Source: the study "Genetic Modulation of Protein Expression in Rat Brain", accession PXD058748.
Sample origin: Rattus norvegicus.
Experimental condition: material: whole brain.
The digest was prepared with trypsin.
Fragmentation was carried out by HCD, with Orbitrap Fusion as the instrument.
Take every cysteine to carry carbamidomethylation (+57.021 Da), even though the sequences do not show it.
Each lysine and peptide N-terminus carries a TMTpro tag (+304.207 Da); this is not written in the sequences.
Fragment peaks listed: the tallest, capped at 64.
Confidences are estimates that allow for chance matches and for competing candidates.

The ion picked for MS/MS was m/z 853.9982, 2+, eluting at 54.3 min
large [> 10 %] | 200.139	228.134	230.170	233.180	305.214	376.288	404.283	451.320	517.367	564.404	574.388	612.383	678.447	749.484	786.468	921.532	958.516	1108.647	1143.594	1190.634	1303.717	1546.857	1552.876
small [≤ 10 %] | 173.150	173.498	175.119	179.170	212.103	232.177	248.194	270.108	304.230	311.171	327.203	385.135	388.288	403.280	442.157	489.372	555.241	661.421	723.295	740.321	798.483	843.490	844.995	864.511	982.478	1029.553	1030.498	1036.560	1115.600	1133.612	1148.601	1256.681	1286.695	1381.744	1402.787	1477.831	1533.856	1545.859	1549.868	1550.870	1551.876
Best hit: VLGPDGDANLK (very high, 99%)
Chemical formula: C63[13C]14H129N15[15N]4O23 | Calculated monoisotopic mass: 1705.9860 Da | Share of listed intensity explained: 72% | Cleavages seen: 10 of 10 | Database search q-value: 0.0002 | Protein match: Plasma protease C1 inhibitor (Serping1, Q6P734) | Residues: 255-265 | Species: Rattus norvegicus | Precursor neutral mass: 1705.982 Da
Identified fragments:
b1 404.283
y1 451.320
a1 376.288
b2 517.367
whole tag 305.214
y4 749.484
y6 921.532
b3 574.388
b5 786.468
y2 564.404
internal-NL 228.134
b7 958.516
y9 1190.634
internal-NL-CO 200.139
y10 1303.717
y3 678.447
b9 1143.594
y8 1133.612
b10 1256.681
a2 489.372
b8 1029.553
internal-PDGD 385.135
y5 864.511
internal-GPD 270.108
y8-H2O 1115.600
y3-NH3 661.421
b6 843.490
parent-H2O 2+ 844.995
y10-NH3 1286.695
y7 1036.560